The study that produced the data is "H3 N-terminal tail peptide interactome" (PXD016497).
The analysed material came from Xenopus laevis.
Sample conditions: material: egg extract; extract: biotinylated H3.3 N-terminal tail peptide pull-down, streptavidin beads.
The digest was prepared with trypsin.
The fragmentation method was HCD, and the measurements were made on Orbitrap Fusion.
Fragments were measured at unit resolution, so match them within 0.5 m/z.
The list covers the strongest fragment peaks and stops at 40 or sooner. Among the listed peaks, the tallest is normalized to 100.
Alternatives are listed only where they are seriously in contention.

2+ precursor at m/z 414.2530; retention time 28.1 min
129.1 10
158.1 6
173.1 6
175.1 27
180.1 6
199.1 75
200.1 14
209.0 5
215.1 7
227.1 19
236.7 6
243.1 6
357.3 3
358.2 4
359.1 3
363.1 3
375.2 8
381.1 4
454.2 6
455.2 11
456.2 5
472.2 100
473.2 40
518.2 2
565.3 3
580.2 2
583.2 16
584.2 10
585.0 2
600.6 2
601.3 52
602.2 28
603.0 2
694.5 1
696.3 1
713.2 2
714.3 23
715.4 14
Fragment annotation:
175.1 y1
472.2 y4
236.7 y4++
601.3 y5
714.3 y6
227.1 b2
158.1 y1-NH3
454.2 y4-H2O
583.2 y5-H2O
696.3 y6-H2O
209.0 b2-H2O
199.1 a2
455.2 b4 or y4-NH3
473.2 y4 isotope
715.4 y6 isotope
First choice: IIEVTPR, probability 0.95
Mods: none
Chemical formula: C37H66N10O11
Mass error: +0.2 ppm
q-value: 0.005
Taxon: Xenopus laevis